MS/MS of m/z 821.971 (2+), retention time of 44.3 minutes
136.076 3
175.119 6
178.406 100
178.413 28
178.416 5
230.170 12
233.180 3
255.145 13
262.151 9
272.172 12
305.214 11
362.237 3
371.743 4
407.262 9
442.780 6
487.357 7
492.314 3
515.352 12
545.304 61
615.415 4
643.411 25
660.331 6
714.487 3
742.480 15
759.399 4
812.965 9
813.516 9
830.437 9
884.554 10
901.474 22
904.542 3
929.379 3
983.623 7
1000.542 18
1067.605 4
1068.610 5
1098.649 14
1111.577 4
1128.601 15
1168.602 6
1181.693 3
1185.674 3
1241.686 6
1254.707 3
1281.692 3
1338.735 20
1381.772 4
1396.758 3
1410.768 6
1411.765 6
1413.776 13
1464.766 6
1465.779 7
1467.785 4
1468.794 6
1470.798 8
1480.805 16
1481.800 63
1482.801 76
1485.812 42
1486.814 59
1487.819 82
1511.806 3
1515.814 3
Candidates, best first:
1. (tmtpro)-PLQVAAVDSSVPR, highly likely
Molecular formula: C66[13C]7H124N18[15N]2O22
Calculated monoisotopic mass: 1641.9375 Da
Matched intensity: 32%
Cleavages seen: 11 of 12
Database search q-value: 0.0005
Protein: Myeloid differentiation primary response protein MyD88 (MYD88, Q99836)
Species: Homo sapiens
Observed mass: 1641.927 Da
Order taken from the database: S10-V11
Labelled peaks:
175.12: y1
255.15: y2-NH3
272.17: y2
305.21: cleaved tag
487.36: a2
515.35: b2
545.30: y5
615.42: a3
643.41: b3
660.33: y6
714.49: a4
742.48: b4
759.40: y7
812.97: precursor-H2O²⁺
813.52: b5
830.44: y8
884.55: b6
901.47: y9
983.62: b7
1000.54: y10
1098.65: b8
1111.58: y11-NH3
1128.60: y11
1185.67: b9
1241.69: y12
1254.71: b10-H2O

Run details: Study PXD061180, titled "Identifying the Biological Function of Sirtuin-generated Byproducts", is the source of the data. The origin of the sample is Homo sapiens. Recorded for this sample: strain: HCT116; material: cell lysate; extract: soluble fraction after 48-58 °C heat gradient; multiplexed treatments: water control, O-acetyl-ADP-ribose, ADP-ribose, nicotinamide, NAD, AMP (1 mM each). Digestion: trypsin. The fragmentation method was HCD, and the measurements were made on Orbitrap Fusion Lumos.